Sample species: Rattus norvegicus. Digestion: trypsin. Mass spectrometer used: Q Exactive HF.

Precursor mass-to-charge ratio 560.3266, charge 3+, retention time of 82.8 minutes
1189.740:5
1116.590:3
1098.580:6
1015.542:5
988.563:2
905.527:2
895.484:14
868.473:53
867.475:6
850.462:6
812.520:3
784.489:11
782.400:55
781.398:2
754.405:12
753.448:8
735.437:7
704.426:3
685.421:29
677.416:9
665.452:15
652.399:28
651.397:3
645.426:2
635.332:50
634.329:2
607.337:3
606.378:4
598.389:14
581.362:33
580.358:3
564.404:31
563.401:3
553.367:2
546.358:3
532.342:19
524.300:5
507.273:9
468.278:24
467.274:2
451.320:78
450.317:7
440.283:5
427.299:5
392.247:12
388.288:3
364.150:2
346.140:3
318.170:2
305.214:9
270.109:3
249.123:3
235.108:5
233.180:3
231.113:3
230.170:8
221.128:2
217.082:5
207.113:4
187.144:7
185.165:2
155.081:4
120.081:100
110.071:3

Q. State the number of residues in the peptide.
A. Residue count: 9.

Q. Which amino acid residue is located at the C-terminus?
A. Lysine, symbol K.

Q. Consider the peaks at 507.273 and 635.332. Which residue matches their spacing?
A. Gap 128.059: glutamine (Q), residue mass 128.059.

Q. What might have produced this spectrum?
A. [TMTpro]-SDQFLVSFK[TMTpro]
Match confidence: 0.99
Lower-ranked matches: -

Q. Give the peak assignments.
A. 120.081 [immonium F]; 451.320 [y1]; 782.400 [b4]; 635.332 [b3]; 581.362 [y2-NH3]; 685.421 [y3]; 895.484 [b5]; 598.389 [y2]; 754.405 [a4]; 392.247 [b1]; 784.489 [y4]; 507.273 [b2]; 305.214 [cleaved tag]; 235.108 [int(SF)]; 440.283 [y5-H2O 2+]; 207.113 [int(SF-CO)]; 607.337 [a3]

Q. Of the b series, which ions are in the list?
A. b1, b2, b3, b4 and b5.